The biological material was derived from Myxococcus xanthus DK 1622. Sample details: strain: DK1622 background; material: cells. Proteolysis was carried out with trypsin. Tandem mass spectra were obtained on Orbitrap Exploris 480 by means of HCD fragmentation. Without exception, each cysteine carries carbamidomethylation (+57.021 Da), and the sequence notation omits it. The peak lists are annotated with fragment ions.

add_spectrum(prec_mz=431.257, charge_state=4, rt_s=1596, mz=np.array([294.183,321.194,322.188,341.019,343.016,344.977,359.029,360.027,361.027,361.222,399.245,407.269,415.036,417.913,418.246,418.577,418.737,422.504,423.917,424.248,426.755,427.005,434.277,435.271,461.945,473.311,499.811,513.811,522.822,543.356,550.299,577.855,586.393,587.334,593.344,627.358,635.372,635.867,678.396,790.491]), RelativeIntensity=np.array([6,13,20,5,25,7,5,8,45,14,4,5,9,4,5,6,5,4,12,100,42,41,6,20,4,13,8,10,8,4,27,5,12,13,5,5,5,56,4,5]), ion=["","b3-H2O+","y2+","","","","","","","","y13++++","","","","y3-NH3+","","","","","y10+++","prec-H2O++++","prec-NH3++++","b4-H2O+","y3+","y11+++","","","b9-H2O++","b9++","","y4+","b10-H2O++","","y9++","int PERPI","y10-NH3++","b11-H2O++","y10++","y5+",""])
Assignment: QPLIPERPIKDIFR
Confidence: 0.99
Calculated monoisotopic mass: 1720.9988 Da
Explained intensity: 66%
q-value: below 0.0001
Protein: NADH-quinone oxidoreductase subunit C (nuoC, Q1D8S6)
Location: 135-148
Observed mass: 1720.999 Da